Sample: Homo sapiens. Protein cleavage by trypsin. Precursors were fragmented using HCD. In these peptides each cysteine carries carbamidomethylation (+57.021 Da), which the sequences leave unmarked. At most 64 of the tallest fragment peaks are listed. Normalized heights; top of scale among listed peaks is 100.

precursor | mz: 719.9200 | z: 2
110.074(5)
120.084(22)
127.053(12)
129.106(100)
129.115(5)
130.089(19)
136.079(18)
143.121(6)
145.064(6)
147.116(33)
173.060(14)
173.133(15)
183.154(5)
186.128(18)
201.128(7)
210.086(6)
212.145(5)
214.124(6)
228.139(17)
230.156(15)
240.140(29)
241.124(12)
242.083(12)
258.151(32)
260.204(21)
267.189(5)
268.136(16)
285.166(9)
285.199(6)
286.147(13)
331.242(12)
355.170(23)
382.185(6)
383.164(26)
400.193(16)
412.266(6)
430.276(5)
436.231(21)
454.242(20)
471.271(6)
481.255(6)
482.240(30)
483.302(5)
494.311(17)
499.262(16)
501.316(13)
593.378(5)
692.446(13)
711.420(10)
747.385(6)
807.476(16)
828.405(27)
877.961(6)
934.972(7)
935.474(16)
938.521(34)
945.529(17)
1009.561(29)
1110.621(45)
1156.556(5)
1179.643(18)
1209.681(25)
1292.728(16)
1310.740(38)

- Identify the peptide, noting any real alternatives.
  #1 KTVTAM[Oxidation]AVVYVLK - almost certain, 99%

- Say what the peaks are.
  1009.561	y9
1110.621	y10
1179.643	b11
1209.681	y11
1292.728	b12
1310.740	y12

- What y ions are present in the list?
  y9, y10, y11 and y12.

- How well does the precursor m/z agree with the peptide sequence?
  The error is -0.7 ppm, given a calculated m/z of 719.9205.

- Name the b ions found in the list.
  b11 and b12.

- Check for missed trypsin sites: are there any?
  1, after K1.